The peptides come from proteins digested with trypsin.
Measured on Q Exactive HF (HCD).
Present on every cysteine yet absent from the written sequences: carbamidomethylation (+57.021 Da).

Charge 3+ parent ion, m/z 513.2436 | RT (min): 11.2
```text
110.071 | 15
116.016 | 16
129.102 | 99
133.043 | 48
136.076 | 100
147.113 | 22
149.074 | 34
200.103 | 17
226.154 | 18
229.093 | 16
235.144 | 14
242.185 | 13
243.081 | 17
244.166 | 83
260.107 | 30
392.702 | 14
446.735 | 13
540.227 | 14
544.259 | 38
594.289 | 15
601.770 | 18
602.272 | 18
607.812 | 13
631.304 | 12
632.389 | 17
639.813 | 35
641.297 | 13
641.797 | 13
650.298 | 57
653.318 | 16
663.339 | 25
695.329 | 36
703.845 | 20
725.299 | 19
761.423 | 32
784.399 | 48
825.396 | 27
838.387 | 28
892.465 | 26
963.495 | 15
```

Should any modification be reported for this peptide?
Yes. Modification list: oxidation on M9.

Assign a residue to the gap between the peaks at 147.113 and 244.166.
Delta = 97.053; match: proline (P) (residue mass 97.053).

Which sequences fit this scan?
- MQNNSAMEM(+15.99)LKPK, probability 99%

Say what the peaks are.
y1-H2O	129.102
y1	147.113
y2-H2O	226.154
b2-NH3	243.081
y2	244.166
b2	260.107
y7++	446.735
y11-CH4SO++	607.812
y11-NH3++	631.304
y11++	639.813
y12-NH3++	695.329
y12++	703.845
y6	761.423
y7	892.465
y8	963.495

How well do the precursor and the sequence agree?
m/z (calc) = 513.2439; error = -0.6 ppm.

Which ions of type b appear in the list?
b2.

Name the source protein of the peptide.
glutathione transferase (SMAX5B_019321, A0A2U9BWF8), residues 449 to 461; number of other genes with the same peptide: 2.

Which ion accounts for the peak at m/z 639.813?
The identity of the m/z 639.813 peak is y11++: the last 11 residues (NNSAMEMLKPK), charge 2+.